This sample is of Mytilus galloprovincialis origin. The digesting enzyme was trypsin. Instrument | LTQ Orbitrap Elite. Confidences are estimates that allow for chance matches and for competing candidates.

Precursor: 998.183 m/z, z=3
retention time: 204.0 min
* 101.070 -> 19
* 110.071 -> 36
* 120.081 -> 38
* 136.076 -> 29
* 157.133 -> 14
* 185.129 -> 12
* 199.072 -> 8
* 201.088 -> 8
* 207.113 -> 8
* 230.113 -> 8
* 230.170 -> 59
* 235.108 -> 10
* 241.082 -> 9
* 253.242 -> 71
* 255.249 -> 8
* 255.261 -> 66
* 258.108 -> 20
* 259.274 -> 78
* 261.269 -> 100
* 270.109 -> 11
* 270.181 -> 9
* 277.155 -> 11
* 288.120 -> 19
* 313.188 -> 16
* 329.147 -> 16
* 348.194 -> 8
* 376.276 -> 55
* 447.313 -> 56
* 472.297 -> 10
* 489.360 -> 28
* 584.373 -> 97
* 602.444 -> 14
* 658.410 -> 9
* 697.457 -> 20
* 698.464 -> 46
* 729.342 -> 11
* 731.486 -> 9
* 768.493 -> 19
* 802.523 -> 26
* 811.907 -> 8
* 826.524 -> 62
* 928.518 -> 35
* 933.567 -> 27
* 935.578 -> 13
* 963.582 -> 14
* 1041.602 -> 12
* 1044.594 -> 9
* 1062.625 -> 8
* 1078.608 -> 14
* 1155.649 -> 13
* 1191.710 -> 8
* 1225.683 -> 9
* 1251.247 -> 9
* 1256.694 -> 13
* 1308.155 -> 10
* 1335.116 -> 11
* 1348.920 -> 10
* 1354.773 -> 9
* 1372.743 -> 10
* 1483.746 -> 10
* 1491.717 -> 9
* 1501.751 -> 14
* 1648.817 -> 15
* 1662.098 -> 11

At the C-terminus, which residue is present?
K (lysine).

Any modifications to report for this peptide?
Yes, record a TMT 6/10/11-plex tag on the N-terminus and a TMT 6/10/11-plex tag on K21.

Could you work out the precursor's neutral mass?
In daltons, 2991.527, from (m/z − 1.00728) × 3.

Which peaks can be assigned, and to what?
mz,ion
376.28,y1
489.36,y2
602.44,y3
731.49,y4
802.52,y5
933.57,y6
472.30,b2
698.46,b4
826.52,b5
963.58,b6
1078.61,b7
1044.59,y7-17
101.07,immonium Q
110.07,immonium H
120.08,immonium F
136.08,immonium Y
230.17,tag ion

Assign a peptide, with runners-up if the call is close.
{"(tmt)-IEIIQHDQADNDFYQMAELLK(tmt)": "90%"}

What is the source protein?
Sorting nexin-2 (MGAL_10B019760, A0A8B6DEG7), residues 381 to 401.

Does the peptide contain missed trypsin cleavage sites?
No missed cleavages.

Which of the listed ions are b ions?
b2, b4, b5, b6 and b7.